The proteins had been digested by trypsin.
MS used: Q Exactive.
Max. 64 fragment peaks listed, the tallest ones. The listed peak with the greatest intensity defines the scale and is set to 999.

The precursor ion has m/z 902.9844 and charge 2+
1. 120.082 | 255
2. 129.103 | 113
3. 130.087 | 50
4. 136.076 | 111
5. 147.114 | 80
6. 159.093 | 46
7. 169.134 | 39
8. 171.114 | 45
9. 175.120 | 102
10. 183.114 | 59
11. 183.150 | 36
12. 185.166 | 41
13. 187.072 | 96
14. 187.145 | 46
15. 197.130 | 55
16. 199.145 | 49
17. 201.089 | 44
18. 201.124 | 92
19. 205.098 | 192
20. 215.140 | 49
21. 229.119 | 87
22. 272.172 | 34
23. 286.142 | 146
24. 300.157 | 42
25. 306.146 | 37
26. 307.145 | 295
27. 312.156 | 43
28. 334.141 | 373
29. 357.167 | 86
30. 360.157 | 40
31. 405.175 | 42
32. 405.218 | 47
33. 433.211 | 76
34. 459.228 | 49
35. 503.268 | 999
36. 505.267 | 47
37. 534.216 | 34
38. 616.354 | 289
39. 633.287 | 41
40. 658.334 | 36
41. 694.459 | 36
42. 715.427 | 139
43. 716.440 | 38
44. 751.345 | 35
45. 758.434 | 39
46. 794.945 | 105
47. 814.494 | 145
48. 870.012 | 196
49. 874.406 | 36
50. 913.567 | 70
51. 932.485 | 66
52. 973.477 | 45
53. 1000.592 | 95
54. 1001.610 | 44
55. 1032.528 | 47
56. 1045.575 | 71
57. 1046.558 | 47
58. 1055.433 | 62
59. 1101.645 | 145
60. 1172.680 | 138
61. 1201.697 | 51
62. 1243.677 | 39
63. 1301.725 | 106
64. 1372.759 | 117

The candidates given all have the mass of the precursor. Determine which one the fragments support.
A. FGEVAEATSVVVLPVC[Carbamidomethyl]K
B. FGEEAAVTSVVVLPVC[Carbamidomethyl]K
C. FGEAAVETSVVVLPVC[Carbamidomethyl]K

Option A. Totals of matched b and y ions: 16 for A, 12 for B and 12 for C.

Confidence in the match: 99%
Fragment annotation: [(120.08, "imm. F"), (129.10, "y1-H2O"), (130.09, "y1-NH3"), (147.11, "y1"), (169.13, "int PV-CO"), (171.11, "int VA"), (187.07, "int GE"), (197.13, "int PV"), (199.15, "int VV"), (201.09, "int AE"), (201.12, "int EV-CO"), (205.10, "b2"), (229.12, "int EV"), (286.14, "int GEV"), (300.16, "int EVA"), (306.15, "a3"), (307.15, "y2"), (334.14, "b3"), (405.22, "a4"), (433.21, "b4"), (503.27, "y4"), (616.35, "y5"), (633.29, "b6"), (715.43, "y6"), (814.49, "y7"), (874.41, "b9-H2O"), (913.57, "y8"), (973.48, "b10-H2O"), (1000.59, "y9"), (1101.65, "y10"), (1172.68, "y11"), (1301.73, "y12"), (1372.76, "y13")]